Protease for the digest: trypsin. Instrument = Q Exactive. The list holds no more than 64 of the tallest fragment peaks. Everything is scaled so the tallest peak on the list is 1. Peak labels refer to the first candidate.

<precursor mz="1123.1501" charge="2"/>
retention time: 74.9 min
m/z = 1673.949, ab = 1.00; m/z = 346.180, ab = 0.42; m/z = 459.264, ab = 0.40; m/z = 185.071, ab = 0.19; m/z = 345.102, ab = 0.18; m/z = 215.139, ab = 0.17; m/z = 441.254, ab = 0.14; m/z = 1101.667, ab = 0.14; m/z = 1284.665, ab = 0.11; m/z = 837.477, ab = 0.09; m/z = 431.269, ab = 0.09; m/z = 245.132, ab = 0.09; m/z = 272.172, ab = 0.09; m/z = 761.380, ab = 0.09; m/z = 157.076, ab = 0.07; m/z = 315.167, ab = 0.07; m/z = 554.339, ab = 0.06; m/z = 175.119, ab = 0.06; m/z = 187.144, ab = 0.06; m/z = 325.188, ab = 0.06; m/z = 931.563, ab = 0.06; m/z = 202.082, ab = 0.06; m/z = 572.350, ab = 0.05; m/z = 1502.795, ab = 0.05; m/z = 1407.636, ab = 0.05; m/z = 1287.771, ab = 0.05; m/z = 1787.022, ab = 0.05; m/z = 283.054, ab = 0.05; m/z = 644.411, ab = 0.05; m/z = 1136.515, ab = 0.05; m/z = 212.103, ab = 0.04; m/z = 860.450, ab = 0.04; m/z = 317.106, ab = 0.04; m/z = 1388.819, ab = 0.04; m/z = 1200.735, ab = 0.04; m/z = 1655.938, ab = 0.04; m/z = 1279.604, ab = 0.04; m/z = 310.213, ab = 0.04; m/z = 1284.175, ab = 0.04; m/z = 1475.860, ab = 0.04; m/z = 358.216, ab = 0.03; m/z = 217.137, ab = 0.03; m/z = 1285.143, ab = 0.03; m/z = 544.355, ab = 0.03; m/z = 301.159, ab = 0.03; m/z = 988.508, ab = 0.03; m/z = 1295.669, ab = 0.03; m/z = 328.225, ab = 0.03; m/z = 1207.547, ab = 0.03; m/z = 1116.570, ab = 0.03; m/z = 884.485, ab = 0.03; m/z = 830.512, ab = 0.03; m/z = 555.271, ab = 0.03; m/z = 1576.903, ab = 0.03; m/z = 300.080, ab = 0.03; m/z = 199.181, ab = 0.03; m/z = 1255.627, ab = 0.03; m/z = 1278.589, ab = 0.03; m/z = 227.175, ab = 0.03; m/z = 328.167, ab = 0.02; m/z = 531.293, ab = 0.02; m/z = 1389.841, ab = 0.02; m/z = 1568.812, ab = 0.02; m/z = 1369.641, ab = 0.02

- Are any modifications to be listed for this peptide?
  No.

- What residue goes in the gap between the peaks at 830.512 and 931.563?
  A difference of 101.051 is observed; it matches threonine (T), residue mass 101.048.

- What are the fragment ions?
  175.119 y1 +R, 644.411 y6, 830.512 y8 +SV, 931.563 y9 +T, 1101.667 y11 +GL, 1200.735 y12 +V, 1287.771 y13 +S, 1388.819 y14 +T, 1475.860 y15 +S, 1576.903 y16 +T, 1673.949 y17 +P, 837.477 y17++, 1787.022 y18 +I, 215.139 b2 +TI, 346.180 b3 +M, 459.264 b4 +L, 572.350 b5 +I, 1655.938 y17-H2O, 328.167 b3-H2O, 441.254 b4-H2O, 554.339 b5-H2O, 187.144 a2, 431.269 a4, 544.355 a5, 199.181 internal LI-CO, 217.137 internal IM-CO, 227.175 internal LI, 245.132 internal IM, 358.216 internal IML, 1389.841 y14 iso1

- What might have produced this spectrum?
  TIMLIPTSTSVGLTSVSLGVIR
ID confidence: 99%

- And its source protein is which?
  Phosphate acetyltransferase (GPY51_20055, A0A6L9JSC2), residues 4 to 25.